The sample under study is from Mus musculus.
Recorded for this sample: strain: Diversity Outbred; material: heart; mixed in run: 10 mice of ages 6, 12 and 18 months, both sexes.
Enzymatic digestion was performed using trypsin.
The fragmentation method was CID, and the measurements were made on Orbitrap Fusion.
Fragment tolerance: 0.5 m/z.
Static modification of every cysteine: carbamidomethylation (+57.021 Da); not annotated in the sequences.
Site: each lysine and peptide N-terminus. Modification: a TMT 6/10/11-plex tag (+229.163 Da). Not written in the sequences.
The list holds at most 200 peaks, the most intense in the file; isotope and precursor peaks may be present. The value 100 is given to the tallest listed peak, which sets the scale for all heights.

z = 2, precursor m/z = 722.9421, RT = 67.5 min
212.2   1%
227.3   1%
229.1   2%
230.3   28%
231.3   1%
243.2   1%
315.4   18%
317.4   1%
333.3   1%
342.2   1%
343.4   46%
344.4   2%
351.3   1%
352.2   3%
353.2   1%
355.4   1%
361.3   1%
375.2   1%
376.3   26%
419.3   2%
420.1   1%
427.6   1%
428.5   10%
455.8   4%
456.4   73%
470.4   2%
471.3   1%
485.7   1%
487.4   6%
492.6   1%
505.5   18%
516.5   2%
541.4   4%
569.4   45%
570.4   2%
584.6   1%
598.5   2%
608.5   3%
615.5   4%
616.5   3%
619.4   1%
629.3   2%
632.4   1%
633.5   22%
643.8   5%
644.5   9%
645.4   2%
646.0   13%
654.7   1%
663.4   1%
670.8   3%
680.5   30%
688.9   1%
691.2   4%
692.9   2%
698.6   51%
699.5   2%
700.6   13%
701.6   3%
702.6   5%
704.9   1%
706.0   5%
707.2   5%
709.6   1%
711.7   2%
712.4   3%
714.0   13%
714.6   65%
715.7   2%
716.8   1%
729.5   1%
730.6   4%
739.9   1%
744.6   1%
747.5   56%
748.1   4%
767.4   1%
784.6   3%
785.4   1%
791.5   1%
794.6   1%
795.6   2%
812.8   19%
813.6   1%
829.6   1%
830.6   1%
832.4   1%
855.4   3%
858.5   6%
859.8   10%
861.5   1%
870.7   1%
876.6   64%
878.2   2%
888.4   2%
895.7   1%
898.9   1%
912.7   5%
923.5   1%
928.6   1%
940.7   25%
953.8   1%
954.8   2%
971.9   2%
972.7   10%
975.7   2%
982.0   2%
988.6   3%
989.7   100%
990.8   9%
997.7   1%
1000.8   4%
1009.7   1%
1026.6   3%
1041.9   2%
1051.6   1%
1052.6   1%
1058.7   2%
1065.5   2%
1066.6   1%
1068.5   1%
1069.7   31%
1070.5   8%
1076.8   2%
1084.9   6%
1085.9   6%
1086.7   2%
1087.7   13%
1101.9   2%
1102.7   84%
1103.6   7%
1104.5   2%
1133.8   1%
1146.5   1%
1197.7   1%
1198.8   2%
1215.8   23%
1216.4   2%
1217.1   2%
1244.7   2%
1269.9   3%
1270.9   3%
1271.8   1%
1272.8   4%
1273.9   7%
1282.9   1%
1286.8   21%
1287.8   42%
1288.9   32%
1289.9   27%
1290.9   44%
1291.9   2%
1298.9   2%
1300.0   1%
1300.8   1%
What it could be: {"LIIENQEK": 0.99}
Formula: C59[13C]8H115N13[15N]2O19; Theoretical neutral mass: 1443.8703 Da; Share of listed intensity explained: 59%; Cleavages seen: 7 of 7; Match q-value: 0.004; Protein: LYR motif-containing protein 4 (Lyrm4, Q8K215); Position in protein: 81-88; Taxon: Mus musculus; Order not shown by the fragments: none
Matched peaks: a1 315.4, b1 343.4, y1 376.3, a2 428.5, b2 456.4, y2-H2O 487.4, y2 505.5, b3 569.4, b3 isotope 570.4, y3-H2O 615.5, y3 633.5, b4-H2O 680.5, b4 698.6, b4 isotope 699.5, precursor-H2O++ 714.0, y4-NH3 730.6, y4 747.5, a5 784.6, b5-NH3 795.6, b5 812.8, y5-H2O 858.5, y5 876.6, a6 912.7, b6 940.7, y6-NH3 972.7, y6 989.7, y6 isotope 990.8, b7 1069.7, b7 isotope 1070.5, y7 1102.7, y7 isotope 1103.6